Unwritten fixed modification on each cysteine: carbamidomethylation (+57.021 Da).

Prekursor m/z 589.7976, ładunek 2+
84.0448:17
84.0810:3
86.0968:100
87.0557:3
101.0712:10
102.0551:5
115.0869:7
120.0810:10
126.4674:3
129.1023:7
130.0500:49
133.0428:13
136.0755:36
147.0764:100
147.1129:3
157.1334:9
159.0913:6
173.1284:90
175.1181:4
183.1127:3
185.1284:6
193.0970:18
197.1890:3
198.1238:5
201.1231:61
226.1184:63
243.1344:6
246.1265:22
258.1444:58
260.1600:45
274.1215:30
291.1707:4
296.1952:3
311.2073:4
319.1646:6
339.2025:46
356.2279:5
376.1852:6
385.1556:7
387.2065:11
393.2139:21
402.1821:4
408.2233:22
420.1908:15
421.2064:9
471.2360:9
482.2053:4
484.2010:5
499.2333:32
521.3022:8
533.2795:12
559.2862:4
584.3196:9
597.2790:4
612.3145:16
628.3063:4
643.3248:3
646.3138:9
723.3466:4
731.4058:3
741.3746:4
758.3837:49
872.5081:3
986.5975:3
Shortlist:
- SIGYPQLCLQ | very strong, 99%
Elemental formula: C52H83N13O16S | Mass error: +0.4 ppm | Intensity explained: 82% | Bonds covered: 7 of 9 | Source protein: Beta-glucosidase cel3A (SMACR_05638, A0A8S8ZIP8) | Species: Sordaria macrospora | Residues the ladder does not order: S1-I2, P5-Q6
Peak assignments:
84.0448:17 = Imm-Q-17
84.0810:3 = none
86.0968:100 = Imm-L/I
87.0557:3 = none
101.0712:10 = Imm-Q
102.0551:5 = none
115.0869:7 = none
120.0810:10 = none
126.4674:3 = none
129.1023:7 = none
130.0500:49 = y1-17
133.0428:13 = Imm-C(cam)
136.0755:36 = Imm-Y
147.0764:100 = y1
147.1129:3 = none
157.1334:9 = none
159.0913:6 = none
173.1284:90 = a2
175.1181:4 = none
183.1127:3 = b2-18
185.1284:6 = none
193.0970:18 = none
197.1890:3 = none
198.1238:5 = int. PQ-28
201.1231:61 = b2
226.1184:63 = int. PQ
243.1344:6 = y2-17
246.1265:22 = int. LC-28
258.1444:58 = b3
260.1600:45 = y2
274.1215:30 = int. LC
291.1707:4 = none
296.1952:3 = none
311.2073:4 = none
319.1646:6 = none
339.2025:46 = int. PQL
356.2279:5 = none
376.1852:6 = none
385.1556:7 = none
387.2065:11 = int. LCL
393.2139:21 = a4
402.1821:4 = y3-18
408.2233:22 = none
420.1908:15 = y3
421.2064:9 = b4
471.2360:9 = none
482.2053:4 = none
484.2010:5 = none
499.2333:32 = int. PQLC
521.3022:8 = none
533.2795:12 = y4
559.2862:4 = none
584.3196:9 = none
597.2790:4 = none
612.3145:16 = int. PQLCL
628.3063:4 = b6-18
643.3248:3 = none
646.3138:9 = b6
723.3466:4 = none
731.4058:3 = none
741.3746:4 = none
758.3837:49 = y6
872.5081:3 = none
986.5975:3 = none

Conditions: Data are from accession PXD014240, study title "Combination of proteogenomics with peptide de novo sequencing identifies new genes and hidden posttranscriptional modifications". The sample was prepared from Sordaria macrospora. Conditions of this sample: strain: R19027 (wild type); genotype: wild type; genome: PRJNA391581; material: mycelium; time: 7 days; medium: BMM liquid medium; method: trypsin digestion, pH 8. The proteins had been digested by trypsin.